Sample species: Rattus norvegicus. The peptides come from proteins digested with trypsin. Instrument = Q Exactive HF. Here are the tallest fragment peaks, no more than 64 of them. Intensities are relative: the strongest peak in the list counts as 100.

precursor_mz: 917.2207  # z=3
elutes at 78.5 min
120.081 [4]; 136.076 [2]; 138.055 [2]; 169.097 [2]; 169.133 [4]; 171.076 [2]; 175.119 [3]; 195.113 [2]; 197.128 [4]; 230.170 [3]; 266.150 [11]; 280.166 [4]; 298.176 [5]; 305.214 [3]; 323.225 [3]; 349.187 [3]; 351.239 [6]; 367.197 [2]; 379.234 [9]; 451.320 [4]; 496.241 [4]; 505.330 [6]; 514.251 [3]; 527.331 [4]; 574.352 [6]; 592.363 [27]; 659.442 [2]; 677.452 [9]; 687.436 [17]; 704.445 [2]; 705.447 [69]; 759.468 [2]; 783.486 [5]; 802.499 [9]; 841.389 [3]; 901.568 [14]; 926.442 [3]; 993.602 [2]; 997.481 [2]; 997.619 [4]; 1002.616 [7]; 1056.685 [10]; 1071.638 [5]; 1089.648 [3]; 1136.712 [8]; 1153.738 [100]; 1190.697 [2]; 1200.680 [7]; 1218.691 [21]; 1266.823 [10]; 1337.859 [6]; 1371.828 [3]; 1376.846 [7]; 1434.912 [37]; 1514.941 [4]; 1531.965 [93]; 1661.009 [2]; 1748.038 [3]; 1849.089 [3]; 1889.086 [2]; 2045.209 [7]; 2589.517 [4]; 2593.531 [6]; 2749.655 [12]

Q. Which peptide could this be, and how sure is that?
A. (tmtpro)-SLSIPVTSEPPALPPK(tmtpro)PLAAR [0.99]

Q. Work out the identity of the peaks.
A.
169.097 → int(PA)
169.133 → int(PV-CO)
175.119 → y1
195.113 → int(PP)
197.128 → int(PV)
266.150 → int(PPA)
280.166 → int(SIP-H2O)
298.176 → int(SIP)
305.214 → tag ion
379.234 → int(PPAL)
505.330 → b2
514.251 → int(PVTSE)
527.331 → y5
574.352 → b3-H2O
592.363 → b3
677.452 → a4
687.436 → b4-H2O
705.447 → b4
802.499 → b5
901.568 → b6
1002.616 → b7
1056.685 → y7
1071.638 → b8-H2O
1089.648 → b8
1136.712 → y8-NH3
1153.738 → y8
1190.697 → a9
1200.680 → b9-H2O
1218.691 → b9
1266.823 → y9
1337.859 → y10
1434.912 → y11
1514.941 → y12-NH3
1531.965 → y12
1661.009 → y13
1748.038 → y14
1849.089 → y15
2045.209 → y17
2749.655 → precursor

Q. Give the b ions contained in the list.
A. b2, b3, b4, b5, b6, b7, b8 and b9.

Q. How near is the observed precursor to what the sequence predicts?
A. Referenced to the computed m/z of 917.2206, the error is +0.1 ppm.

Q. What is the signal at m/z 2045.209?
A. The annotation at m/z 2045.209 is y17, which stands for the last 17 residues (PVTSEPPALPPKPLAAR), charge 1+.

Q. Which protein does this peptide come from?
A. Dedicator of cytokinesis protein 4 (Dock4, A0A8I5ZNR8), residues 1931 to 1951.